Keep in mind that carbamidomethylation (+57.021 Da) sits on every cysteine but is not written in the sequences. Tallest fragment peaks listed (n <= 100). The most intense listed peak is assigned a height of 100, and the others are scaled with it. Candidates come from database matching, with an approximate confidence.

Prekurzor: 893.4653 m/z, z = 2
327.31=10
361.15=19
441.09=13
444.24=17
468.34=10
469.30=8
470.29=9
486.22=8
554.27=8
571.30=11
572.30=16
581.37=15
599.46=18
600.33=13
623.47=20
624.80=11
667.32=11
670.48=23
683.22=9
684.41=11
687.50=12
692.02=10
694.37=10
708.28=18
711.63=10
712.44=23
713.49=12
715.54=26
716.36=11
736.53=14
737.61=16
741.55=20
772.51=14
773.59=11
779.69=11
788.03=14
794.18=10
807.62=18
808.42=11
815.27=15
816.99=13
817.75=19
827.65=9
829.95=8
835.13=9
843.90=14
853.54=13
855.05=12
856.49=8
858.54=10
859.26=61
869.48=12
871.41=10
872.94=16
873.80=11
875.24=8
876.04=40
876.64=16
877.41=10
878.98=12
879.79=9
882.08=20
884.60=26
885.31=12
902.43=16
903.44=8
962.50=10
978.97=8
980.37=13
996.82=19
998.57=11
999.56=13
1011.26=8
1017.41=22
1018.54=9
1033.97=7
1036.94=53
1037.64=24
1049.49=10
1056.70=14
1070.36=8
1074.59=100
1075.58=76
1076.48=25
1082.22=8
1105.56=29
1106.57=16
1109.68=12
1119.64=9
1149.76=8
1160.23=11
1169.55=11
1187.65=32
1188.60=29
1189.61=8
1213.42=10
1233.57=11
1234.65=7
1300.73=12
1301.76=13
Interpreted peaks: 444.24: y4, 572.30: y6, 687.50: y7, 902.43: y9, 1017.41: y10, 1074.59: y11, 1187.65: y12, 1300.73: y13, 486.22: b5, 599.46: b6, 712.44: b7, 998.57: b10, 554.27: y6-H2O, 468.34: b5-H2O, 581.37: b6-H2O, 694.37: b7-H2O, 571.30: a6, 684.41: a7, 741.55: a8, 856.49: a9, 713.49: b7 13C, 903.44: y9 13C, 1018.54: y10 13C, 1075.58: y11 13C, 1188.60: y12 13C
What it could be:
* LEDGALLGDNTDGAGLVR (99%)
Elemental formula: C74H124N22O29
Precursor mass error: +14.3 ppm
Explained intensity: 32%
Backbone bonds with an ion: 9 of 17
Order taken from the database: L1-A5, G13-A14, G15-R18

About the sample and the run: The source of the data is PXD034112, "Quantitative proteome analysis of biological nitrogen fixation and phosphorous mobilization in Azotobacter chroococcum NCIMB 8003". Conditions of this sample: organism: Azotobacter chroococcum; strain: NCIMB 8003; material: cells. Digestion was done with trypsin. MS instrument: Orbitrap Fusion | fragmentation: CID. MS2 resolution: low (0.5 m/z tolerance).